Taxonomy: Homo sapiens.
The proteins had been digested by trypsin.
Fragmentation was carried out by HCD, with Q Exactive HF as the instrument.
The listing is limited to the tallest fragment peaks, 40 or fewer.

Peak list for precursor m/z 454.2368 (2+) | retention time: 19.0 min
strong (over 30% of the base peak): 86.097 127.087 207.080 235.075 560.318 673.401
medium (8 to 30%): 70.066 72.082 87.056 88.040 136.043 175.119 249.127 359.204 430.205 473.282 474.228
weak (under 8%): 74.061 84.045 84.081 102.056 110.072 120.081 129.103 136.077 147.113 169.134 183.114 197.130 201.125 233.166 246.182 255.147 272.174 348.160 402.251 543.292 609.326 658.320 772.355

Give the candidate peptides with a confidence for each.
1. M[Oxidation]SISALGGR - 99%

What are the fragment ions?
[(235.075, "b2"), (86.097, "immonium L/I"), (560.318, "y6"), (673.401, "y7"), (207.080, "a2"), (175.119, "y1"), (473.282, "y5"), (658.320, "b7-H2O"), (543.292, "y6-NH3"), (201.125, "int. SI"), (348.160, "b3"), (183.114, "int. SI-H2O"), (402.251, "y4")]